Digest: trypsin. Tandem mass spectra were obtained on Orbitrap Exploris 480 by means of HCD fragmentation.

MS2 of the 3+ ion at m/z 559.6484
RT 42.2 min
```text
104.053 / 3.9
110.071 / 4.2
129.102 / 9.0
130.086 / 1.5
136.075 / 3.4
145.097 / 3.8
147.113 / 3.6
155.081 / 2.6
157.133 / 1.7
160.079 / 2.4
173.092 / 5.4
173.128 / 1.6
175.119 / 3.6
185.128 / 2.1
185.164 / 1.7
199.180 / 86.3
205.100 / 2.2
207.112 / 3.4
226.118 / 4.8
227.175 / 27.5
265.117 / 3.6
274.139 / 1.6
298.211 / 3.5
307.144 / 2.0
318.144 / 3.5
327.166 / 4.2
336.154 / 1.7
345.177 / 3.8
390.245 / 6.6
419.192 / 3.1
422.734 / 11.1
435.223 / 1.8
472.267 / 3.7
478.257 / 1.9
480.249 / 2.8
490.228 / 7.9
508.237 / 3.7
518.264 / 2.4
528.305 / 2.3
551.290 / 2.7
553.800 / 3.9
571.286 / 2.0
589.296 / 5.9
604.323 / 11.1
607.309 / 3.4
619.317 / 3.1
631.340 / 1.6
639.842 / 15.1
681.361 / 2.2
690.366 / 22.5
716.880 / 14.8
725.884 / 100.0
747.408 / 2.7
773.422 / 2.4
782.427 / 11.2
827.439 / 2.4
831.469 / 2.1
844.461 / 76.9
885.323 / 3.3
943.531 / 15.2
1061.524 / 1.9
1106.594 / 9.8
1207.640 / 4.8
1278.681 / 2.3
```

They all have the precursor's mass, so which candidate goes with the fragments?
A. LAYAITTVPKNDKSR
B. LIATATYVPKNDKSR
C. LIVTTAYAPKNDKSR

B: LIATATYVPKNDKSR. A count of matched b and y ions gives 10 for A, 19 for B and 9 for C.

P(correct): 99%
Explained peaks: 136.075 is immonium Y | 145.097 is AT-CO internal | 155.081 is AT-H2O internal | 157.133 is IA-CO internal | 173.092 is AT internal | 175.119 is y1 | 185.128 is IA internal | 199.180 is a2 | 227.175 is b2 | 265.117 is TY internal | 274.139 is TAT internal | 298.211 is b3 | 318.144 is ATY-H2O internal | 336.154 is ATY internal | 345.177 is ATAT internal | 390.245 is y3 | 422.734 is y7 2+ | 435.223 is ATYV internal | 472.267 is y8 2+ | 553.800 is y9 2+ | 604.323 is y10 2+ | 619.317 is y5 | 639.842 is y11 2+ | 681.361 is y12-H2O 2+ | 690.366 is y12 2+ | 716.880 is y13-H2O 2+ | 725.884 is y13 2+ | 747.408 is y6 | 773.422 is y14-H2O 2+ | 782.427 is y14 2+ | 827.439 is y7-NH3 | 844.461 is y7 | 943.531 is y8 | 1106.594 is y9 | 1207.640 is y10 | 1278.681 is y11